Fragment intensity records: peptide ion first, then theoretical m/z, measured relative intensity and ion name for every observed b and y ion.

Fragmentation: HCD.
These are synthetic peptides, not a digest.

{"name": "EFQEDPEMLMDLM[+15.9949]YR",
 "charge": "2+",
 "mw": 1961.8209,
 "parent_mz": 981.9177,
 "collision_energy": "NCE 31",
 "productMz": [175.119, 277.118, 338.182, 405.177, 479.230, 534.219, 598.302, 649.246, 713.329, 844.369, 957.453, 1088.494, 1119.466, 1217.536, 1314.589, 1429.616, 1558.659],
 "relInt": [52, 34, 18, 26, 2, 7, 23, 10, 29, 46, 61, 53, 4, 17, 100, 16, 10],
 "ion": ["y1", "b2", "y2", "b3", "y7(2+)", "b4", "y4", "b5", "y5", "y6", "y7", "y8", "b9", "y9", "y10", "y11", "y12"]}

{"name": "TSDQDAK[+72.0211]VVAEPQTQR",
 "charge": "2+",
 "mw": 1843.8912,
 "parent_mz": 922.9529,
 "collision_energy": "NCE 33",
 "productMz": [175.119, 189.087, 304.114, 547.199, 618.237, 629.337, 657.315, 758.379, 818.353, 829.416, 917.421, 928.485, 1027.553, 1227.669, 1298.706, 1413.733],
 "relInt": [18, 6, 5, 9, 6, 100, 6, 25, 9, 82, 5, 94, 84, 53, 20, 19],
 "ion": ["y1", "b2", "b3", "b5", "b6", "y5", "b12(2+)", "y6", "b7", "y7", "b8", "y8", "y9", "y10", "y11", "y12"]}

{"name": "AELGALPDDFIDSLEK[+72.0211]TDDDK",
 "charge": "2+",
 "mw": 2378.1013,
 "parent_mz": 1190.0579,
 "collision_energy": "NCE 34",
 "productMz": [147.113, 201.087, 371.193, 442.230, 492.194, 593.241, 793.357, 922.400, 1035.484, 1122.516, 1237.543, 1824.802],
 "relInt": [42, 51, 57, 100, 28, 34, 61, 88, 27, 75, 61, 63],
 "ion": ["y1", "b2", "b4", "b5", "y4", "y5", "y6", "y7", "y8", "y9", "y10", "y15"]}

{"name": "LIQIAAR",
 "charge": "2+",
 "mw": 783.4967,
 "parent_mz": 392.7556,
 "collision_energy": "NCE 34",
 "productMz": [175.119, 227.175, 246.156, 317.193, 355.234, 430.277, 539.355, 558.336, 610.392, 671.420],
 "relInt": [31, 9, 9, 33, 4, 43, 2, 100, 1, 11],
 "ion": ["y1", "b2", "y2", "y3", "b3", "y4", "b5", "y5", "b6", "y6"]}

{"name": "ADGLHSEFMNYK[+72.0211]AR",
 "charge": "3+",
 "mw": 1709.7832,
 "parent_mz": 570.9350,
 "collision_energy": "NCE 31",
 "productMz": [175.119, 187.071, 223.640, 244.093, 246.156, 305.171, 355.659, 357.177, 362.193, 427.713, 446.272, 494.236, 581.268, 609.285, 609.336, 633.266, 677.814, 710.310, 723.378, 734.356, 762.867, 854.419, 857.379, 988.419, 1001.487, 1102.462, 1130.530, 1217.562, 1265.526],
 "relInt": [60, 27, 4, 7, 74, 14, 2, 1, 2, 2, 59, 15, 10, 2, 50, 1, 7, 25, 100, 17, 5, 16, 67, 16, 3, 13, 1, 6, 1],
 "ion": ["y1", "b2", "y3(2+)", "b3", "y2", "y4(2+)", "b7(2+)", "b4", "y5(2+)", "y6(2+)", "y3", "b5", "b6", "y9(2+)", "y4", "b11(2+)", "y10(2+)", "b7", "y5", "y11(2+)", "y12(2+)", "y6", "b8", "b9", "y7", "b10", "y8", "y9", "b11"]}

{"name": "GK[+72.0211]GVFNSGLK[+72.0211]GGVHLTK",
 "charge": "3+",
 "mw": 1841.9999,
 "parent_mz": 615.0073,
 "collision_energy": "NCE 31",
 "productMz": [147.113, 248.160, 249.655, 258.145, 315.166, 327.700, 338.177, 356.211, 361.245, 410.203, 414.235, 456.269, 498.303, 512.811, 541.322, 561.303, 584.838, 597.372, 641.859, 654.393, 675.346, 711.415, 715.394, 793.438, 819.400, 893.497, 911.531, 932.484, 1024.615, 1081.636, 1168.668, 1282.711, 1429.780],
 "relInt": [38, 40, 1, 89, 75, 1, 6, 15, 18, 2, 24, 33, 37, 8, 10, 12, 16, 5, 14, 14, 8, 100, 45, 47, 4, 12, 59, 5, 8, 31, 25, 15, 7],
 "ion": ["y1", "y2", "y4(2+)", "b2", "b3", "y6(2+)", "b6(2+)", "y7(2+)", "y3", "b8(2+)", "b4", "y8(2+)", "y4", "y9(2+)", "y10(2+)", "b5", "y11(2+)", "y5", "y12(2+)", "y6", "b6", "y7", "y13(2+)", "y15(2+)", "b8", "y16(2+)", "y8", "b9", "y9", "y10", "y11", "y12", "y13"]}

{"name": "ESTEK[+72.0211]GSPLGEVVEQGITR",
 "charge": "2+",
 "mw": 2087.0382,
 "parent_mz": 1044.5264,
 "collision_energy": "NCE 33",
 "productMz": [175.119, 276.167, 446.272, 447.172, 574.331, 703.373, 802.442, 901.510, 1030.553, 1087.574, 1200.658, 1297.711, 1384.743, 1441.765, 1641.881],
 "relInt": [13, 5, 12, 3, 14, 13, 20, 17, 9, 36, 5, 100, 21, 58, 5],
 "ion": ["y1", "y2", "y4", "b4", "y5", "y6", "y7", "y8", "y9", "y10", "y11", "y12", "y13", "y14", "y15"]}